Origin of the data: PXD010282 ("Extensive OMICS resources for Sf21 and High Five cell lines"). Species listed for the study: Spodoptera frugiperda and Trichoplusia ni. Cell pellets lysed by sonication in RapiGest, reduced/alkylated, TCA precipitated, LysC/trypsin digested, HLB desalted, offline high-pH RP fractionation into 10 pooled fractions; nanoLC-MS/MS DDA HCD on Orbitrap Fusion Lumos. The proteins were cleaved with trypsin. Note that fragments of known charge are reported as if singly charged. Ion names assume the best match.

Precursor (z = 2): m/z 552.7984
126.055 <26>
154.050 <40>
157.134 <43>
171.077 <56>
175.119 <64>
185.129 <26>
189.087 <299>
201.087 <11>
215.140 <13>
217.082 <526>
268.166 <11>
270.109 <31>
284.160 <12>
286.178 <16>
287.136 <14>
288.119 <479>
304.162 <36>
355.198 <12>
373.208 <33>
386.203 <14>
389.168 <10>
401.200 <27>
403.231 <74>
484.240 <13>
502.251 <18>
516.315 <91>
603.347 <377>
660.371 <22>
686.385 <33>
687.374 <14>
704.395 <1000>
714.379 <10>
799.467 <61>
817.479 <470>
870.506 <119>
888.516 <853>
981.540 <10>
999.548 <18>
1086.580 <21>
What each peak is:
ion	m/z
AL-CO internal	157.134
y1	175.119
AL internal	185.129
a2	189.087
EA internal	201.087
LT internal	215.140
b2	217.082
ALT-H2O internal	268.166
b3-H2O	270.109
ALT internal	286.178
y2-NH3	287.136
b3	288.119
y2	304.162
a4	373.208
y3-NH3	386.203
b4	401.200
y3	403.231
b5-H2O	484.240
b5	502.251
y4	516.315
y5	603.347
y6-H2O	686.385
y6-NH3	687.374
y6	704.395
y7-H2O	799.467
y7	817.479
y8-H2O	870.506
y8	888.516
y9-H2O	999.548
Sequence: SEALTSLVER (firm, 99%)
PTMs: none
Elemental formula: C46H81N13O18
Calculated monoisotopic mass: 1103.5823 Da
Intensity explained: 96%
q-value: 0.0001
Stretches of unproven order: S1-E2